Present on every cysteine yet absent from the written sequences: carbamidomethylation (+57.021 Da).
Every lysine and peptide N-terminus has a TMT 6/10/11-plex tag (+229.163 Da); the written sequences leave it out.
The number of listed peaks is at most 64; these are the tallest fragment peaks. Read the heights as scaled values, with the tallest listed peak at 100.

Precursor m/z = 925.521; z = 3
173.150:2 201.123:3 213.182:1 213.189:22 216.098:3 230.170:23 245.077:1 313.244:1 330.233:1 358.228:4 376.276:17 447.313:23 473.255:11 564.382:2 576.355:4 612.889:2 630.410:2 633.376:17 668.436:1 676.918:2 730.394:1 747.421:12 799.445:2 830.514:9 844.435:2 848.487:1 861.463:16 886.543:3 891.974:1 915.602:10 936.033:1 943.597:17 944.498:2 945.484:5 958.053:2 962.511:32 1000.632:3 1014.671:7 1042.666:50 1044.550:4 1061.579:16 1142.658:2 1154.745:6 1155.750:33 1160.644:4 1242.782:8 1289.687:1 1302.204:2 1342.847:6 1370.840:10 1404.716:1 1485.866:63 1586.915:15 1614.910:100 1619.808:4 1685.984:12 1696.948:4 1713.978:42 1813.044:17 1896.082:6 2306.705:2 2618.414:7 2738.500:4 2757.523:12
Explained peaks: 376.276: y1 +K, 447.313: y2 +A, 576.355: y3 +E, 633.376: y4 +G, 747.421: y5 +N, 861.463: y6 +N, 962.511: y7 +T, 1061.579: y8 +V, 1160.644: y9 +V, 1289.687: y10 +E, 1404.716: y11 +D, 1619.808: y13 +SQ, 358.228: b1 +Q, 473.255: b2 +D, 830.514: b3 +K, 943.597: b4 +I, 1042.666: b5 +V, 1155.750: b6 +I, 1242.782: b7 +S, 1370.840: b8 +Q, 1485.866: b9 +D, 1614.910: b10 +E, 1713.978: b11 +V, 1813.044: b12 +V, 730.394: y5-NH3, 844.435: y6-NH3, 944.498: y7-H2O, 945.484: y7-NH3, 1044.550: y8-NH3, 612.889: b7-H2O^2, 676.918: b8-H2O^2, 799.445: b10-NH3^2, 1696.948: b11-NH3, 848.487: b11-H2O^2, 1896.082: b13-H2O, 330.233: a1, 915.602: a4, 1014.671: a5, 1342.847: a8, 1586.915: a10, 1685.984: a11, 201.123: int IS, 216.098: int SQ, 245.077: int DE, 230.170: intact tag
Ranked matches:
  QDKIVISQDEVVTNNGEAK, 0.99
PTMs: only the fixed ones | Formula: C111[13C]12H207N28[15N]3O40 | Cleavages seen: 18 of 18 | Protein: Mucin-6 (MUC6, Q6W4X9) | Organism: Homo sapiens | Measured neutral mass: 2773.541 Da

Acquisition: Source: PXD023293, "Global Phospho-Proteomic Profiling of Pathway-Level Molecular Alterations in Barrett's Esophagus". The specimen is from Homo sapiens. Sample conditions: material: esophageal biopsy; multiplexed: Barrett's esophagus, paired adjacent normal and non-Barrett's control biopsies. Proteolysis: trypsin. Data acquired on Q Exactive HF-X. Fragments with a clear isotope pattern were recalculated as singly charged ions.